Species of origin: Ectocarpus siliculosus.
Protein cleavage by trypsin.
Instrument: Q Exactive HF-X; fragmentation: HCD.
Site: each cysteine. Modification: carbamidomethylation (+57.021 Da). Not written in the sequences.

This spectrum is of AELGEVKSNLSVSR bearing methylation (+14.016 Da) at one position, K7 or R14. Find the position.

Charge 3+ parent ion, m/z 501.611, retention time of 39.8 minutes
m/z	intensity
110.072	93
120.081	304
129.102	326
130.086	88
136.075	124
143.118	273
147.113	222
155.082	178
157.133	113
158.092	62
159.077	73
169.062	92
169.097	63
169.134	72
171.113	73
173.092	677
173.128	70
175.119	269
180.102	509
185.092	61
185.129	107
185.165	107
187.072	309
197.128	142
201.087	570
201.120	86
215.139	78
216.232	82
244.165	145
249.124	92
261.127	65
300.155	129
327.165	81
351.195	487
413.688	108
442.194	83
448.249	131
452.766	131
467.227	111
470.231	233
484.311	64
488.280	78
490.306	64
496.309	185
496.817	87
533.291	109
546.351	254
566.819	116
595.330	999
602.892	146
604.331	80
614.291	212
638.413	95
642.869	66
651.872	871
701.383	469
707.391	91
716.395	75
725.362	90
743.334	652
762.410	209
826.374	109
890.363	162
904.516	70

K7 fits y1 at 175.119, y4 at 448.249 and y7 at 762.410; the alternative, R14, fails to. The answer is K7, corresponding to AELGEVK(+14.02)SNLSVSR.

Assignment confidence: 90%
Fragment assignments: 158.092 = y1-NH3; 173.092 = a2; 175.119 = y1; 201.087 = b2; 300.155 = int(ELG); 448.249 = y4; 452.766 = y8++; 566.819 = y10++; 595.330 = y11++; 642.869 = y12-H2O++; 651.872 = y12++; 707.391 = y13-H2O++; 716.395 = y13++; 762.410 = y7; 904.516 = y8